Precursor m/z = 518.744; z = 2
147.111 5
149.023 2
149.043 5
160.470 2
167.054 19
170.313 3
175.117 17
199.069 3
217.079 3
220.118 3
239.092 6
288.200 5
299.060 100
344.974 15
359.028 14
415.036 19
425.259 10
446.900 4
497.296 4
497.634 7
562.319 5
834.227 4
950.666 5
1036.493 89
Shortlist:
- DTEEHHLR (0.90)
Modified residues: none
Chemical formula: C42H65N15O16
Calculated monoisotopic mass: 1035.4734 Da
Backbone bonds with an ion: 5 of 7
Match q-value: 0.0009
Neutral mass: 1035.473 Da
Residues the ladder does not order: D1-T2
Assigned peaks:
m/z 175.117: y1
m/z 425.259: y3
m/z 288.200: y2
m/z 562.319: y4
m/z 199.069: b2-H2O
m/z 217.079: b2

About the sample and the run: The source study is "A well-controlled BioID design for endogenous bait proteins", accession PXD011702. The sample was prepared from Homo sapiens. HCT116 cells, doxorubicin 1 µM and biotin 50 µM for 24 h, RIPA lysis, streptavidin bead enrichment of biotinylated proteins, on-bead trypsin digestion, label-free LC-MS/MS on Q Exactive (HCD). Conditions of this sample: strain: HCT116; material: cells; treatment: doxorubicin and biotin; dose: doxorubicin 1 µM; biotin 50 µM; time: 24 h; medium: McCoy's 5A with dialyzed FBS; extract: streptavidin enrichment of biotinylated proteins. Peptides were produced with trypsin as the protease. Mass spectrometer used: Q Exactive. Processing: isotope clusters collapsed and converted to charge 1; other peaks left as measured.